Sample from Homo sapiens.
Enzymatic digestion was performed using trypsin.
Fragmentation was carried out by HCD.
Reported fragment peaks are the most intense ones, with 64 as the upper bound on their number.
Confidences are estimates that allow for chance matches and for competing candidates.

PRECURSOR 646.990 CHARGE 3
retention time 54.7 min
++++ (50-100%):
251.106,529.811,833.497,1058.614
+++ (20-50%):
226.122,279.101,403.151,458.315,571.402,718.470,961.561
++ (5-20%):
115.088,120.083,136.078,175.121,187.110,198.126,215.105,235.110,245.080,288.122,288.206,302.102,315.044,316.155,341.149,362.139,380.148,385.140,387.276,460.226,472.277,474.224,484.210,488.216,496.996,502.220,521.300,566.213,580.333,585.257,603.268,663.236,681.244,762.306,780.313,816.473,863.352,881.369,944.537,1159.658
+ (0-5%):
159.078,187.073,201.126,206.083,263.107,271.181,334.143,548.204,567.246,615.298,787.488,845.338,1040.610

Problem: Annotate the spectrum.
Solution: y1 +R 175.121, y2 +L 288.206, y3 +V 387.276, y4 +A 458.315, y5 +L 571.402, y6 +F 718.470, y7 +N[Deamidated] 833.497, y8 +Q 961.561, y9 +P 1058.614, y9++ 529.811, y10 +T 1159.658, y10++ 580.333, b2 +DY 279.101, b3 +T 380.148, b5 +GE 566.213, b6 +D 681.244, b7 +V 780.313, b8 +T 881.369, y2-NH3 271.181, y7-NH3 816.473, y8-NH3 944.537, y9-NH3++ 521.300, b3-H2O 362.139, b5-H2O 548.204, b6-H2O 663.236, b7-H2O 762.306, b8-H2O 863.352, a2 251.106, int. TG 159.078, int. GE 187.073, int. DV-CO 187.110, int. PQ-CO 198.126, int. VT 201.126, int. DV 215.105, int. PQ 226.122, int. N[Deamidated]F-CO 235.110, int. ED 245.080, int. N[Deamidated]F 263.107, int. TGE 288.122, int. GED 302.102, int. DVT 316.155, int. PQN[Deamidated] 341.149, int. TGED 403.151, int. PQN[Deamidated]F 488.216, immonium F 120.083, immonium Y 136.078

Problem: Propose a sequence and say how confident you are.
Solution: DYTGEDVTPQN[Deamidated]FLAVLR (confident)

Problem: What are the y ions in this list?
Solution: y1, y2, y3, y4, y5, y6, y7, y8, y9 and y10.

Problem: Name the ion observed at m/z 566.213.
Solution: The peak at m/z 566.213 is assigned to b5, which represents the first 5 residues (DYTGE), charge 1+.

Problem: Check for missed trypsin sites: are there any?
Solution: Zero missed sites.

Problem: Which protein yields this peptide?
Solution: Legumain (LGMN, Q99538), residues 102 to 118.